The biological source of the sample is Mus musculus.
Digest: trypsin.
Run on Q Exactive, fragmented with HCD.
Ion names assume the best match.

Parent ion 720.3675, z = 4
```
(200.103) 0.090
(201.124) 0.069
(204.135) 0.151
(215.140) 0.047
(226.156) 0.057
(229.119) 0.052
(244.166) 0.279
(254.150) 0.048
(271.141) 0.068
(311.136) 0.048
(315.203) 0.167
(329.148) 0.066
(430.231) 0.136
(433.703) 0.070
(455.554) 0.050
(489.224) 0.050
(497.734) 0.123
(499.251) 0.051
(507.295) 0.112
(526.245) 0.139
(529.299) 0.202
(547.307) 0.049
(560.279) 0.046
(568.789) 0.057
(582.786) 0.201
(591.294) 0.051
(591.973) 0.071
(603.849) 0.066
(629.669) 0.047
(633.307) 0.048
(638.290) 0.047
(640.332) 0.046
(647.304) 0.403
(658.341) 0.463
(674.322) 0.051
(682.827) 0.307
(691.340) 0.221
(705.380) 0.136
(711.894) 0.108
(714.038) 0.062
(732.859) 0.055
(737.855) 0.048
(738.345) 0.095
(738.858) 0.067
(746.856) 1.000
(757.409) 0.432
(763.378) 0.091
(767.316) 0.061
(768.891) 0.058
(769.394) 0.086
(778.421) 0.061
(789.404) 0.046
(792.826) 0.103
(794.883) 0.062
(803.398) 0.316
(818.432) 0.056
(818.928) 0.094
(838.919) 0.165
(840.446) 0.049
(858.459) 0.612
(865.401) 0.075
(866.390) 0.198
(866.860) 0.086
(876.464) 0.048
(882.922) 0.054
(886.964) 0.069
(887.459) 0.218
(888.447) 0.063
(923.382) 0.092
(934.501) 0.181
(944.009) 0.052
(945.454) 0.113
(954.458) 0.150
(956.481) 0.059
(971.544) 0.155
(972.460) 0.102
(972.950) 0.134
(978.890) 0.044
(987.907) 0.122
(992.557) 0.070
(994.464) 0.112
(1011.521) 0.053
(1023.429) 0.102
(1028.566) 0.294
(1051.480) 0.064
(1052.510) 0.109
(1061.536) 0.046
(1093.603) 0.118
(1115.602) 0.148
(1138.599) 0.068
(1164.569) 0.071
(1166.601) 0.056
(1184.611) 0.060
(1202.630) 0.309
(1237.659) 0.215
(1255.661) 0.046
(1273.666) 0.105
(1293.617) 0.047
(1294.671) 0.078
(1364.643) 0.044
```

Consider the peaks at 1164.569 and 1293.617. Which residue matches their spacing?
For a gap of 129.048, the match is glutamate (E), with residue mass 129.043.

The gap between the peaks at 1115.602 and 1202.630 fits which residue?
Spacing 87.028 -> serine (S), residue mass 87.032.

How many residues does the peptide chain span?
A total of 27 residues.

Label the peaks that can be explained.
internal-AQ	200.103
internal-TV	201.124
internal-LT	215.140
y2-H2O	226.156
internal-EV	229.119
y2	244.166
b5-NH3++	311.136
y3	315.203
internal-EAQ	329.148
y4	430.231
b7++	433.703
b12+++	455.554
b8-NH3++	489.224
b8++	497.734
b9++	526.245
y5	529.299
b10++	582.786
b5	638.290
y6-H2O	640.332
b11++	647.304
y6	658.341
b12++	682.827
b13-H2O++	737.855
b13-NH3++	738.345
b13++	746.856
y7	757.409
b14-NH3++	794.883
b14++	803.398
b15++	838.919
y8-H2O	840.446
y8	858.459
b18-H2O++	945.454
b18++	954.458
y9	971.544
b8	994.464
y10	1028.566
b9	1051.480
b20++	1061.536
y11	1115.602
b10	1164.569
y12-H2O	1184.611
y12	1202.630
y13-H2O	1255.661
y13	1273.666
b11	1293.617
b12	1364.643

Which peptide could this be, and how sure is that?
KNHEEEVQGLEAQIASSGLTVEVDAPK
ID confidence: firm, 99%
Other candidates: none found

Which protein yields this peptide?
Keratin, type I cytoskeletal 18 (Krt18, P05784), residues 208 to 234.

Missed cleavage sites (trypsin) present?
The peptide has 1, after K1.

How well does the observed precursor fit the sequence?
Theoretical m/z 720.3662; mass error +1.8 ppm.

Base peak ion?
The peak at m/z 746.856 is assigned to b13++, which represents the first 13 residues (KNHEEEVQGLEAQ), charge 2+.